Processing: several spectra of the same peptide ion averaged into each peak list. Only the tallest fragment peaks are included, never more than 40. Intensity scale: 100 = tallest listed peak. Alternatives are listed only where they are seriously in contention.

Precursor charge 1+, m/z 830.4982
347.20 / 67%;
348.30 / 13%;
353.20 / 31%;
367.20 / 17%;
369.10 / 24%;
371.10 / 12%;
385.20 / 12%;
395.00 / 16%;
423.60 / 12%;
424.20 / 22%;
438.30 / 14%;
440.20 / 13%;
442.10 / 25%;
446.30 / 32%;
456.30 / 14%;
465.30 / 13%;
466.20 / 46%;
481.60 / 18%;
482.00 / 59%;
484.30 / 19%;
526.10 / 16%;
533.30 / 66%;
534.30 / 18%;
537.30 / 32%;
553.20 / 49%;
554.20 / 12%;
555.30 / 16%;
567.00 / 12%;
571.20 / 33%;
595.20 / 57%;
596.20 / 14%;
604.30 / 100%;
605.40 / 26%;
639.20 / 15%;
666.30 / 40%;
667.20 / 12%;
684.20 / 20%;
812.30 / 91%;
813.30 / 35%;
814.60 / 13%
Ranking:
1) IIASVAEK | near certain
Theoretical neutral mass: 829.4909 Da
Bond coverage: 5 of 7
Species: Escherichia coli
Residues the ladder does not order: E7-K8
Peak labels: 347.20 y3 | 446.30 y4 | 533.30 y5 | 604.30 y6 | 385.20 b4 | 484.30 b5 | 555.30 b6 | 367.20 b4-H2O | 466.20 b5-H2O | 537.30 b6-H2O | 666.30 b7-H2O | 456.30 a5 | 534.30 y5 iso1 | 605.40 y6 iso1 | 667.20 b7-H2O iso1

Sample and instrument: The material is from Escherichia coli. Which fragmentation method? CID. Fragment masses are of low resolution, good to about 0.5 m/z.